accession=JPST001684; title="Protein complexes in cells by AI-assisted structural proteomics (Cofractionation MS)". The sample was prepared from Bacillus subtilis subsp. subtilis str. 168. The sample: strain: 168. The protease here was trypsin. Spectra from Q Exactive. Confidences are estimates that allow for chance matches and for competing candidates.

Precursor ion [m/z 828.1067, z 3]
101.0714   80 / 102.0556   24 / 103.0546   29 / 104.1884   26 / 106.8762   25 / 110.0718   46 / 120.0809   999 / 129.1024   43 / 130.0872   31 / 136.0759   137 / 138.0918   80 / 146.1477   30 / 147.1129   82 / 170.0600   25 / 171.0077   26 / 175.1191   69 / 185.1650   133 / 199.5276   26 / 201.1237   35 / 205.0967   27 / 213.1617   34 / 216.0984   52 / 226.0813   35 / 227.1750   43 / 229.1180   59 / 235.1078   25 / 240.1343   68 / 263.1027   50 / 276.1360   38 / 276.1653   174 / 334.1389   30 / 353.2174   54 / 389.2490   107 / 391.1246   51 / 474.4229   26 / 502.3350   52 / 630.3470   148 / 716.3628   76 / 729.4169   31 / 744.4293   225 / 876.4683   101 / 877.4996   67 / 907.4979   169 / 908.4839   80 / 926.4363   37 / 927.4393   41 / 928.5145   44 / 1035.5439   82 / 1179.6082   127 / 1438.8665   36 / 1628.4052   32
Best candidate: LVNEM[Oxidation]ILVLDFGSQYNQLITR
Estimated probability: 99%
Mods: oxidation on M5; Monoisotopic mass: 2481.2937 Da; Precursor error: +1.8 ppm; Bonds covered: 11 of 20; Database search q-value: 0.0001; Source protein: GMP synthase [glutamine-hydrolyzing] (guaA, P29727); Taxon: Bacillus subtilis; Measured neutral mass: 2481.298 Da; Order not shown by the fragments: L1-V2, N3-I6, L7-V8, L9-F11, G12-S13, N16-Q17
Annotated peaks: 175.1191 is y1; 276.1653 is y2; 389.2490 is y3; 502.3350 is y4; 744.4293 is y6; 907.4979 is y7; 1035.5439 is y8; 1179.6082 is y10; 213.1617 is b2; 716.3628 is b6; 928.5145 is b8; 185.1650 is a2; 201.1237 is internal LD-CO; 205.0967 is internal FG; 216.0984 is internal SQ; 227.1750 is internal IL; 229.1180 is internal LD; 235.1078 is internal DF-CO; 263.1027 is internal DF; 391.1246 is internal NEM[Oxidation]; 101.0714 is imm Q; 102.0556 is imm E; 120.0809 is imm F; 136.0759 is imm Y